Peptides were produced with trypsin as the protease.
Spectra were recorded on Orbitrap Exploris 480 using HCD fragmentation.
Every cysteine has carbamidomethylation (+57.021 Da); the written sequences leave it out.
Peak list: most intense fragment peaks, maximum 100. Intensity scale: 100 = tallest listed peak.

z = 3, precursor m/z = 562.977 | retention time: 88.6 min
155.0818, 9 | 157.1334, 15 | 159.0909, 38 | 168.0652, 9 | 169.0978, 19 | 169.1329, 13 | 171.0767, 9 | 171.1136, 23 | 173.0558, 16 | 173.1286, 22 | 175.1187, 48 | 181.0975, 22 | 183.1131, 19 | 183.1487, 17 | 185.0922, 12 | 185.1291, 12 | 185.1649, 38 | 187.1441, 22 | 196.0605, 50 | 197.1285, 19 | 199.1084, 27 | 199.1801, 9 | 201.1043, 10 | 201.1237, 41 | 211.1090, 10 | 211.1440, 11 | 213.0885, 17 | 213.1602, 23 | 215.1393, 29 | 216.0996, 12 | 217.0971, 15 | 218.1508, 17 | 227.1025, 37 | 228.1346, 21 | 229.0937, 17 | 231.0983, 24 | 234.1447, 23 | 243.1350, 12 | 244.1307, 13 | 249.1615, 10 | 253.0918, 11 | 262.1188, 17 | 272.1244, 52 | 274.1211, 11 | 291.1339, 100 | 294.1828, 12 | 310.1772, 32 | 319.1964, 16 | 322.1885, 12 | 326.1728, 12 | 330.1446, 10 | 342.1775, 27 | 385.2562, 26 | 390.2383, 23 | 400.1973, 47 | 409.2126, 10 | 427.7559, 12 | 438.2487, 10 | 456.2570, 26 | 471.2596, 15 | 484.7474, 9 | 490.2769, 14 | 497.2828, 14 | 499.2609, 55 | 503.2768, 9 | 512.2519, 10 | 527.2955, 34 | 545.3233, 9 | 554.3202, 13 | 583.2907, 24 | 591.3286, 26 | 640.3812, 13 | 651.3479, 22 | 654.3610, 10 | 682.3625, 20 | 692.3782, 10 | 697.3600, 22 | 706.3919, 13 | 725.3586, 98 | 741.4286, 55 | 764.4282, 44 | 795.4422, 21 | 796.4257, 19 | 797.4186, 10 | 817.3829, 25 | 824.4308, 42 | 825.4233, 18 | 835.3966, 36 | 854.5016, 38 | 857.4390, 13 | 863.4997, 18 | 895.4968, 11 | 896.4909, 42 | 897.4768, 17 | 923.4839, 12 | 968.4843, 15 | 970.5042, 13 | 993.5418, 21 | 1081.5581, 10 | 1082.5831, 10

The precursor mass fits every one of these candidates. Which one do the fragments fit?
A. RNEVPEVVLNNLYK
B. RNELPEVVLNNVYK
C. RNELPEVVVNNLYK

Option A: RNEVPEVVLNNLYK. Matched b and y ions per candidate: 10 for A, 2 for B and 4 for C.

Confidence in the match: near certain
Peaks accounted for:
310.18  y2
326.17  y5++
400.20  b3
499.26  b4
651.35  y5
697.36  a6
725.36  b6
764.43  y6
824.43  b7
863.50  y7
895.50  a8
923.48  b8
Apparently also in the isolation window: MPTLVAMAYK (2+), giving y4 512.25, y5 583.29, y6 682.36, y7 795.44, y8 896.49, y9 993.54